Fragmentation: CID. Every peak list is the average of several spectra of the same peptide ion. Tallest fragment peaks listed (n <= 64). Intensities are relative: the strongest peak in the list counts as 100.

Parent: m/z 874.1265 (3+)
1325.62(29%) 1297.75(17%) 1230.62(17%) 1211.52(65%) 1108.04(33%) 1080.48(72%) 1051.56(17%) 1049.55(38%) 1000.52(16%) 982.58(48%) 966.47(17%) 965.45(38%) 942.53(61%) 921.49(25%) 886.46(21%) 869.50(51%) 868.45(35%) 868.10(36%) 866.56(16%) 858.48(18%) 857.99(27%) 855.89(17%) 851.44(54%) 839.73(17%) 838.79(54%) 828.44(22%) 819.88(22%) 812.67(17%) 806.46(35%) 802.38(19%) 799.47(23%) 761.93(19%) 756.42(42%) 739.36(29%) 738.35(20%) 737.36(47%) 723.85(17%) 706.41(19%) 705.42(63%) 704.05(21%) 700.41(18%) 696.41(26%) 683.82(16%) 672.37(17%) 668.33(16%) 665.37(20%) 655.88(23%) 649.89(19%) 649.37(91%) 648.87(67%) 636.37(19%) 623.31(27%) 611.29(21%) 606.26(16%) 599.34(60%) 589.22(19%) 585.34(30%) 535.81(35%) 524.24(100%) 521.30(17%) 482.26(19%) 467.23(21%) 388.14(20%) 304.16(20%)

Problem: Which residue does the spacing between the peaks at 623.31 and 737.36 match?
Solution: Observed difference: 114.05. Matching residue: asparagine (N). Residue mass: 114.04.

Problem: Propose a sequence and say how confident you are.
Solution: KTGEQLVILSQVLMDDINVGYER
Match probability: 0.99

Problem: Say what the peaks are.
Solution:
304.16 y2
467.23 y3
524.24 y4
599.34 b11^2
606.26 y10^2
623.31 y5
648.87 b12^2
649.37 b12^2 M+1
696.41 b13-H2O^2
705.42 b13^2
737.36 y6
738.35 y6 M+1
756.42 b7
761.93 b14-H2O^2
819.88 y14^2
828.44 b15^2
868.10 precursor-H2O^3
868.45 precursor-NH3^3
869.50 b8
965.45 y8
966.47 y8 M+1
982.58 b9
1080.48 y9
1211.52 y10